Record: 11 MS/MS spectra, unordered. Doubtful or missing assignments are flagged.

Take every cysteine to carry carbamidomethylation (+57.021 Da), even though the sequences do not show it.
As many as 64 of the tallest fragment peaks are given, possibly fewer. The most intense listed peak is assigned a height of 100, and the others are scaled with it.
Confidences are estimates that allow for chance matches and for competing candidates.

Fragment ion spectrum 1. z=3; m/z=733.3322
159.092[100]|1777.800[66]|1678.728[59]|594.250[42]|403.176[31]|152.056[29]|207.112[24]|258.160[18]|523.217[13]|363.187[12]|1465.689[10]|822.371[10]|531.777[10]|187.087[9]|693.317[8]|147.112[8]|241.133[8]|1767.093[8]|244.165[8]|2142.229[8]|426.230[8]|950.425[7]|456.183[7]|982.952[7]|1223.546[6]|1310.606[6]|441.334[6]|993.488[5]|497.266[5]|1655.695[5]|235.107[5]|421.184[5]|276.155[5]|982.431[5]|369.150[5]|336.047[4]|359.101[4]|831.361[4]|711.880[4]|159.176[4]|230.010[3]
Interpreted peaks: 147.11 = y(1) +K | 276.16 = y(2) +E | 363.19 = y(3) +S | 523.22 = y(4) +C | 594.25 = y(5) +A | 693.32 = y(6) +V | 950.43 = y(8) +EQ | 1223.55 = y(11) +SSV | 1678.73 = y(16) | 1777.80 = y(17) +V | 982.43 = y(18)²⁺ +W | 235.11 = b(2) +FS | 421.18 = b(3) +W | 831.36 = y(16)-NH3²⁺ | 403.18 = b(3)-H2O | 207.11 = a(2) | 369.15 = GSSH internal | 159.09 = imm W
Candidate peptides:
  FSWVGSSHSSSVEQVACSEK (near certain, 99%)
Calculated monoisotopic mass: 2196.9746 Da
Error: +0.1 ppm

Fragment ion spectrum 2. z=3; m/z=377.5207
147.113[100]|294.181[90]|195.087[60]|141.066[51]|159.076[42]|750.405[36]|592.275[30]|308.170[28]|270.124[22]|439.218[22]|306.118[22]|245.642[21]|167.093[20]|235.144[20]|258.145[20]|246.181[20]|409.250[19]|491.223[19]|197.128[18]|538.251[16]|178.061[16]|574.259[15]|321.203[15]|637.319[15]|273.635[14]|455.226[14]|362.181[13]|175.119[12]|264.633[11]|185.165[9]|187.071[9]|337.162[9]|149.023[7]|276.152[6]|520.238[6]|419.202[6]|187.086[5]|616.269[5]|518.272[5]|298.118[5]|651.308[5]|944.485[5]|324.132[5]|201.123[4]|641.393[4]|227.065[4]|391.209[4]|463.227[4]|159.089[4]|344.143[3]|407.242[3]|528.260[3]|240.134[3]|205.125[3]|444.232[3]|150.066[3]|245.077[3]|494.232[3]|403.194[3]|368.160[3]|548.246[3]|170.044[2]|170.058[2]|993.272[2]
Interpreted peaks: 147.11 = y(1) +K | 294.18 = y(2) +F | 538.25 = y(4) +ED | 637.32 = y(5) +V | 750.41 = y(6) +L | 444.23 = y(7)²⁺ +H | 944.49 = y(8) +G | 187.07 = b(2) +GE | 494.23 = b(5) +GHL | 520.24 = y(4)-H2O | 528.26 = y(9)-H2O²⁺ | 159.08 = a(2) | 306.12 = EGH-H2O internal | 308.17 = GHL internal | 324.13 = EGH internal | 344.14 = VED internal | 407.24 = GHLV internal
Candidate peptides:
  GEGHLVEDFK (near certain, 99%)
Calculated monoisotopic mass: 1129.5404 Da
Error: -0.1 ppm

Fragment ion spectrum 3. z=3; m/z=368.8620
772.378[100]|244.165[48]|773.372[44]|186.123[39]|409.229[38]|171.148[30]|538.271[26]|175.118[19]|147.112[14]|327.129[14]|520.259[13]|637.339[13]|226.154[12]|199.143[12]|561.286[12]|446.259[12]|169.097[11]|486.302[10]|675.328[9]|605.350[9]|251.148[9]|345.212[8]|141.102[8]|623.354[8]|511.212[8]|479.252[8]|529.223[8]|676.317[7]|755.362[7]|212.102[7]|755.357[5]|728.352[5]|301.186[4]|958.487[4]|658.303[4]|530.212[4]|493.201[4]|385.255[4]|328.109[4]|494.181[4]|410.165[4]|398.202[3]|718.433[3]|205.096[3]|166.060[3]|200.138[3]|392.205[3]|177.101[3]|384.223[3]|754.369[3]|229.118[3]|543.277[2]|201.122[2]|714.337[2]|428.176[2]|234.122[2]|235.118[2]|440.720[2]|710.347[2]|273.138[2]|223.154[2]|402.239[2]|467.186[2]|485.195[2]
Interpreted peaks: 147.11 = y(1) +K | 244.17 = y(2) +P | 345.21 = y(3) +T | 446.26 = y(4) +T | 561.29 = y(5) +D | 675.33 = y(6) +N | 772.38 = y(7) +P | 479.25 = y(9)²⁺ +GK | 205.10 = b(2) +FG | 226.15 = y(2)-H2O | 543.28 = y(5)-H2O | 658.30 = y(6)-NH3 | 754.37 = y(7)-H2O | 755.36 = y(7)-NH3 | 177.10 = a(2) | 327.13 = PND internal | 428.18 = PNDT internal | 529.22 = PNDTT internal
Candidate peptides:
  FGKPNDTTPK (near certain, 99%)
Calculated monoisotopic mass: 1103.5611 Da
Error: +2.8 ppm

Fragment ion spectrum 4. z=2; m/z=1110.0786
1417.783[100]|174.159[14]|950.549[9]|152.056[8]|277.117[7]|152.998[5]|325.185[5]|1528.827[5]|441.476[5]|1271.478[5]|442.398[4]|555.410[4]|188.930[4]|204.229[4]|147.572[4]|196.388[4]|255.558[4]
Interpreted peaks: 950.55 = y(8) | 1417.78 = y(13) | 277.12 = b(2) +FE | 1528.83 = y(14)-NH3 | 325.19 = PVQ internal
Candidate peptides:
  FESNPVQPSPSVPGTFFIIR (toss-up, 60%)

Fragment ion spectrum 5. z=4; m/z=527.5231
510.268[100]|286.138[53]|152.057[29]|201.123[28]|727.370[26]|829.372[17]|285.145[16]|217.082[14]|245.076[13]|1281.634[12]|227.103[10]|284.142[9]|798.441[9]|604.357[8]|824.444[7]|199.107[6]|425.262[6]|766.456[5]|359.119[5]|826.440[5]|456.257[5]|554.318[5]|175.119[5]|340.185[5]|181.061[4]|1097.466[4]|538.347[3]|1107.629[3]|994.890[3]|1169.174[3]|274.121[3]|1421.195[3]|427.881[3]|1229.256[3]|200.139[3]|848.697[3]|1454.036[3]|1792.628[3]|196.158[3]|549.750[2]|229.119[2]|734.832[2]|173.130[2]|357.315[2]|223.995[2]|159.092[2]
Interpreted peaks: 175.12 = y(1) +R | 829.37 = y(8) | 1281.63 = y(12) | 427.88 = y(12)³⁺ | 456.26 = b(4) | 727.37 = b(7) +VDG | 826.44 = b(8) +V | 798.44 = a(8)
Candidate peptides:
  RLADVDGVPELISAGNMGHR (very likely, 90%)
Calculated monoisotopic mass: 2106.0640 Da
Error: -0.3 ppm

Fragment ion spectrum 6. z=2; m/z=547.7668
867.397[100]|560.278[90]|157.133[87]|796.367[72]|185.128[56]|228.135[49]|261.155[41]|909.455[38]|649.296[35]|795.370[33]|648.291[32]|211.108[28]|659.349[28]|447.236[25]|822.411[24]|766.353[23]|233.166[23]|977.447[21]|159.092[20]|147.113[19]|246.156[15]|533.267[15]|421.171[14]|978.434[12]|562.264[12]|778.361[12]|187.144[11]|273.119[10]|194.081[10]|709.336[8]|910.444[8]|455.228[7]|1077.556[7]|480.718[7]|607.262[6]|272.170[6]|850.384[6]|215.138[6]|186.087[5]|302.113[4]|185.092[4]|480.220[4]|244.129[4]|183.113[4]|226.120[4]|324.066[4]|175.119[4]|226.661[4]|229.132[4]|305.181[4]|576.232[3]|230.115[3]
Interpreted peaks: 147.11 = y(1) +K | 261.16 = y(2) +N | 447.24 = y(3) +W | 562.26 = y(4) +D | 709.34 = y(5) +F | 766.35 = y(6) +G | 867.40 = y(7) +T | 228.14 = b(2) +VQ | 533.27 = b(5) +TGF | 648.29 = b(6) +D | 244.13 = y(2)-NH3 | 273.12 = y(4)-NH3²⁺ | 850.38 = y(7)-NH3 | 977.45 = y(8)-H2O | 978.43 = y(8)-NH3 | 211.11 = b(2)-NH3 | 421.17 = TGFD internal | 159.09 = imm W
Candidate peptides:
  VQTGFDWNK (near certain, 99%)
Calculated monoisotopic mass: 1093.5193 Da
Error: -0.2 ppm

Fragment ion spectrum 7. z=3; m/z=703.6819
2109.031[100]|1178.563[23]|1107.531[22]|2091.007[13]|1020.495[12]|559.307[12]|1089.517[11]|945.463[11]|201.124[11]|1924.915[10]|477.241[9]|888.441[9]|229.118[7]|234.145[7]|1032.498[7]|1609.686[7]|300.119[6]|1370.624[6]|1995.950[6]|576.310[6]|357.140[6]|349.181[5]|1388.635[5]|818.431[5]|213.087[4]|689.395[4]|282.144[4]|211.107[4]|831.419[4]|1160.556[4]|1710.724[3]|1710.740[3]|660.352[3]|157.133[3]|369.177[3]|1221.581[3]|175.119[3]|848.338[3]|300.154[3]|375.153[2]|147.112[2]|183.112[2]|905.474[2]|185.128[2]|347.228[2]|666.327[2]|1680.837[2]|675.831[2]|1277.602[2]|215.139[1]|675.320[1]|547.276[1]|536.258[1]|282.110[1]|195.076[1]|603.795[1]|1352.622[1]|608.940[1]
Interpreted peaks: 175.12 = y(1) +R | 888.44 = y(7) | 1680.84 = y(13) | 1924.92 = y(15) +ED | 1995.95 = y(16) +A | 185.13 = b(2) +LA | 1221.58 = b(10) | 675.32 = b(11)²⁺ +Q | 666.33 = b(11)-H2O²⁺ | 157.13 = a(2) | 2109.03 = prec
Candidate peptides:
  LAEDLRHEQEQSQQLER (very likely, 85%)
Calculated monoisotopic mass: 2108.0247 Da
Error: -0.4 ppm

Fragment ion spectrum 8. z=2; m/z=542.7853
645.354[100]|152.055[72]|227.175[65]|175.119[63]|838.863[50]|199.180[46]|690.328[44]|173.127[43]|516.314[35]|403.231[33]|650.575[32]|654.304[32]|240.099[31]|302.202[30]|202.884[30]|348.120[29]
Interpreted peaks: 175.12 = y(1) +R | 403.23 = y(3) +VE | 516.31 = y(4) +I | 645.35 = y(5) +E | 240.10 = b(2) +[Gln->pyro-Glu]-QQ
Candidate peptides:
  [Gln->pyro-Glu]-QQSIEIVER (near certain, 99%)
Calculated monoisotopic mass: 1083.5560 Da
Error: +0.0 ppm

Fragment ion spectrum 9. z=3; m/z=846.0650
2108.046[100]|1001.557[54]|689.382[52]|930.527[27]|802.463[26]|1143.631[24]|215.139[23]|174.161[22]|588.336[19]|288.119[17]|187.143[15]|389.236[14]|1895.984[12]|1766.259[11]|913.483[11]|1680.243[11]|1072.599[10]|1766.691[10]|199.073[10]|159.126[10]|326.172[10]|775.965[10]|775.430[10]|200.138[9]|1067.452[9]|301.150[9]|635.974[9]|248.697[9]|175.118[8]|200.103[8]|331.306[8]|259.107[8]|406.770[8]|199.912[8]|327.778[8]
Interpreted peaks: 389.24 = y(3) +IEK | 588.34 = y(5) +AQ | 689.38 = y(6) +T | 802.46 = y(7) +I | 930.53 = y(8) +Q | 1001.56 = y(9) +A | 1072.60 = y(10) +A | 1143.63 = y(11) +A | 913.48 = y(8)-NH3 | 259.11 = b(2)-H2O | 187.14 = IT-CO internal | 200.10 = AQ internal | 215.14 = IT internal | 288.12 = SEA internal | 301.15 = TAQ internal
Candidate peptides:
  EFDTQNNAAADSEAAAQITAQIEK (very likely, 90%)
Calculated monoisotopic mass: 2535.1725 Da
Error: +0.3 ppm

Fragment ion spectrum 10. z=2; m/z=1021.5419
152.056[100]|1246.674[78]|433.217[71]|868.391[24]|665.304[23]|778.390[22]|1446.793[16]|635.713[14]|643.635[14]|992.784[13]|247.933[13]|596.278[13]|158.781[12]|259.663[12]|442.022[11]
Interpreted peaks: 1246.67 = y(12) | 1446.79 = y(14) +SL | 433.22 = b(4) | 596.28 = b(5) +Y | 665.30 = b(6)-H2O | 778.39 = b(7)-H2O
Candidate peptides:
  [Gln->pyro-Glu]-QLHAYSLPFGVSNVAISQK (toss-up, 60%)

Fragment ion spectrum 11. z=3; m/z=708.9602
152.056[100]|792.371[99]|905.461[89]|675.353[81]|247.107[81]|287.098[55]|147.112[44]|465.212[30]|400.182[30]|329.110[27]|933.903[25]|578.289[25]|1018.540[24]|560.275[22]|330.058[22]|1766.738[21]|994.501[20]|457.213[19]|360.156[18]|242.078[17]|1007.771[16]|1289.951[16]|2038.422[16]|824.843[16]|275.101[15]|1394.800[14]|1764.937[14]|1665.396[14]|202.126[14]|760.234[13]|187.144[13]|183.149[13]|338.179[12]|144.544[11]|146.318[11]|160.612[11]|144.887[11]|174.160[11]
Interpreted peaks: 147.11 = y(1) +K | 465.21 = y(4) +ASC | 578.29 = y(5) +I | 675.35 = y(6) +P | 338.18 = y(6)²⁺ | 242.08 = b(3)-H2O | 329.11 = b(4)-H2O | 360.16 = PFD internal
Candidate peptides:
  DGSSPFDNQEEDEPIASCK (toss-up, 60%)

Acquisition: This one is from Caenorhabditis elegans. For digestion, trypsin was used. Data acquired on Q Exactive. The peak lists were processed by MaxQuant, which moves fragments of known charge to their 1+ m/z.